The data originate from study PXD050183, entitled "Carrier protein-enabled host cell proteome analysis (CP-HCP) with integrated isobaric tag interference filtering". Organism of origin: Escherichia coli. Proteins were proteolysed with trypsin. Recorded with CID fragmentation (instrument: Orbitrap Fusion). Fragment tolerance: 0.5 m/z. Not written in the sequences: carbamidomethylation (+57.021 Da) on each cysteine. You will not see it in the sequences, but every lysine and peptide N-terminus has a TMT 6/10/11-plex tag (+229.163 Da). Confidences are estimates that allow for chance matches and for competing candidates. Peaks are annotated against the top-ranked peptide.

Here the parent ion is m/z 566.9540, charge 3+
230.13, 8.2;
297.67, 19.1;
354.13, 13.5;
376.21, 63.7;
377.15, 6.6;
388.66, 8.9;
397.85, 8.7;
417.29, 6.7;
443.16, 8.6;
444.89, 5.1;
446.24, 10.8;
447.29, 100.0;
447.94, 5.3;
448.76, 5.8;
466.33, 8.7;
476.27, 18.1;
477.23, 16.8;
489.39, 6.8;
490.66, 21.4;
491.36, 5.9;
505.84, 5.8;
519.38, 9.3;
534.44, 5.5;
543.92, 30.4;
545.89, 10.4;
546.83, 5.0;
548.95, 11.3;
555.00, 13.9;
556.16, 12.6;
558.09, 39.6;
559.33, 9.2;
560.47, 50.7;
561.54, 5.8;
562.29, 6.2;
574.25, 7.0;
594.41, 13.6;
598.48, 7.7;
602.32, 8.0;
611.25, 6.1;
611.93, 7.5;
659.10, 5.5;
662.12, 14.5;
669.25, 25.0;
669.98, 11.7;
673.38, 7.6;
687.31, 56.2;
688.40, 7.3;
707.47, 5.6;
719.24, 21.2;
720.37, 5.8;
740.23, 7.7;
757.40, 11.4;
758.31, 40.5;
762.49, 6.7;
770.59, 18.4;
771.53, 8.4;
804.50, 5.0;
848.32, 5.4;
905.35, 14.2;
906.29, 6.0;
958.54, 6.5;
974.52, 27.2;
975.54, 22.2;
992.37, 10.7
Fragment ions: 476.27 -> y4 | 662.12 -> y5 | 719.24 -> y6 | 848.32 -> y7 | 905.35 -> y8 | 992.37 -> y9 | 466.33 -> b2 | 594.41 -> b3 | 297.67 -> b3^2 | 707.47 -> b4 | 354.13 -> b4^2 | 397.85 -> b5^2 | 490.66 -> b7^2 | 519.38 -> b8^2 | 669.98 -> b10^2 | 720.37 -> y6 iso1 | 906.29 -> y8 iso1
Suggested sequence: HVQLSGEGWDADR - 0.99
Mods: only the fixed ones
Calculated mass: 1697.8324 Da
Mass error: +4.5 ppm
Intensity explained: 21%
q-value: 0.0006
Stretches of unproven order: H1-V2, A11-R13